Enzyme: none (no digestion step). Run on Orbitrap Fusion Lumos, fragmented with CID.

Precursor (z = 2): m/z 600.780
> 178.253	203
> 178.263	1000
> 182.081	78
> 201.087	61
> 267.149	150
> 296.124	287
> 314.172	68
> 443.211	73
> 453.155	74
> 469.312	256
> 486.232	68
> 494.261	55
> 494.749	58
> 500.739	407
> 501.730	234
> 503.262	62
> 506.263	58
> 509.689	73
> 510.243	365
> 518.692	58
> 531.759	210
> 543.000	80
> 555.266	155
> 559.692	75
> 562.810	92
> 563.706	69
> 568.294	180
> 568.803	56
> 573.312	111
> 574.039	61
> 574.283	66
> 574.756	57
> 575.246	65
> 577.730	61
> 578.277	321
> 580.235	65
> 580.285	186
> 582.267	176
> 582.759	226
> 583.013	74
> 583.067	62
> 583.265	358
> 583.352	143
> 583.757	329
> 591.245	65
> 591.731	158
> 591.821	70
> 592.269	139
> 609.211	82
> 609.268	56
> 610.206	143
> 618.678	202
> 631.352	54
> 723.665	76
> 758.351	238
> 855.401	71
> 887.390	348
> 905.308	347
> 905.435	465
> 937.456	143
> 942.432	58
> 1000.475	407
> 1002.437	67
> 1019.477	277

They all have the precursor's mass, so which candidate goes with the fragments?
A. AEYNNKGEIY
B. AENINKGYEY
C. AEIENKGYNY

C.

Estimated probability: 0.99
Fragment annotation:
ion	m/z
y1 +Y	182.081
y2 +N	296.124
y6	758.351
y7 +E	887.390
y8 +I	1000.475
y8++	500.739
b2 +AE	201.087
b3 +I	314.172
b4 +E	443.211
b8	905.435
b9 +N	1019.477
b9++	510.243
b9-NH3++	501.730
prec-NH3++	592.269